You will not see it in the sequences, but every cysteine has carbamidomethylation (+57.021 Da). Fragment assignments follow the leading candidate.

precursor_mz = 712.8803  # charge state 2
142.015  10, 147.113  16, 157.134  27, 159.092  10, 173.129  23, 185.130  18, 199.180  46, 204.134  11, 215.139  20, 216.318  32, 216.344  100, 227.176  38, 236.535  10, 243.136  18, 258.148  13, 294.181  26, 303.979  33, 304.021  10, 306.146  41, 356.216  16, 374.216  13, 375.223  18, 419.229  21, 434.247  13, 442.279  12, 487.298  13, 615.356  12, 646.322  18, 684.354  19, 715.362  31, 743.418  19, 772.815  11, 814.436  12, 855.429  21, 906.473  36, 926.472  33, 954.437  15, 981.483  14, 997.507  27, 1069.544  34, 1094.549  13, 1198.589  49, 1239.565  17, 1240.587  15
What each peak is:
- 374.216: y3
- 487.298: y4
- 615.356: y5
- 743.418: y6
- 906.473: y7
- 1069.544: y8
- 1198.589: y9
- 227.176: b2
- 356.216: b3
- 199.180: a2
Best hit: LIEYYQQLAQR (prob. 0.99)
Modified residues: none; Formula: C65H101N17O19; Explained intensity: 27%; Source protein: Dynactin subunit 4 (dctn4, Q561T8); Taxon: Danio rerio; Residues the ladder does not order: A9-R11

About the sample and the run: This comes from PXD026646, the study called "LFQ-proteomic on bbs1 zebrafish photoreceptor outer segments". The material is from Danio rerio. Conditions of this sample: material: photoreceptor outer segments (retina); genotype: bbs1 knockout; time: adult, 5 months; extract: sucrose gradient enriched outer segments. Enzyme used for proteolysis: trypsin. The fragmentation method was HCD, and the measurements were made on Q Exactive HF.